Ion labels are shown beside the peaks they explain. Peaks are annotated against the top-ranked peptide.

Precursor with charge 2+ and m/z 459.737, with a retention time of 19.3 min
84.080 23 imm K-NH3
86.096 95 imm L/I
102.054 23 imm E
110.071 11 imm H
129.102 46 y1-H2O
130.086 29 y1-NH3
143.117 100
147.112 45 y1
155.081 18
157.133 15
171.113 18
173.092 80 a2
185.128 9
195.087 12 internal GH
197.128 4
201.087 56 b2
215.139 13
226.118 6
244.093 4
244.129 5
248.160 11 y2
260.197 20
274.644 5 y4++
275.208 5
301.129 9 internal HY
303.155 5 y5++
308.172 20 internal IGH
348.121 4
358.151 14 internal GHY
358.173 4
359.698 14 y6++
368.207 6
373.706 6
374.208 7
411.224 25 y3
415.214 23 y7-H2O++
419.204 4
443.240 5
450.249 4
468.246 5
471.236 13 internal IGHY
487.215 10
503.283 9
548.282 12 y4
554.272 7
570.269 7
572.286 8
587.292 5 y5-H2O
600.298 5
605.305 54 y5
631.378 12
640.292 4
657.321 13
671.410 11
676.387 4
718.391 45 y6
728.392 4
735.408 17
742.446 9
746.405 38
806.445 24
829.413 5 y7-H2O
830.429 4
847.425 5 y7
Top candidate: AEIGHYTK
Confidence: 99%
Modified residues: none | Monoisotopic mass: 917.4607 Da | Backbone bonds with an ion: 7 of 7 | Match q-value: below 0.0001 | Neutral mass: 917.459 Da
Probably co-isolated: GIDKNEIK (2+, m/z 458.76): b2 (171.113), y2 (260.197), y4 (503.283), y5 (631.378), b6 (657.321), y6 (746.405)

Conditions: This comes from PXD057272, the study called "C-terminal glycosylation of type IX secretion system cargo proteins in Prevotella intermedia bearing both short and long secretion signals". Organism of origin: Prevotella intermedia ATCC 25611 = DSM 20706. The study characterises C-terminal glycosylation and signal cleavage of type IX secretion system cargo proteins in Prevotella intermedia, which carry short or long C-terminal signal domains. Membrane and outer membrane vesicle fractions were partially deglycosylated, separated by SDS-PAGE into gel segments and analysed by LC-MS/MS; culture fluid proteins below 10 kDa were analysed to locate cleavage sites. Sample details: strain: ATCC 25611; medium: brain-heart infusion and tryptic soy broth with hemin, vitamin K and cysteine; time: 24 h growth. The digest was prepared with trypsin. Instrument of acquisition: Orbitrap Fusion Lumos.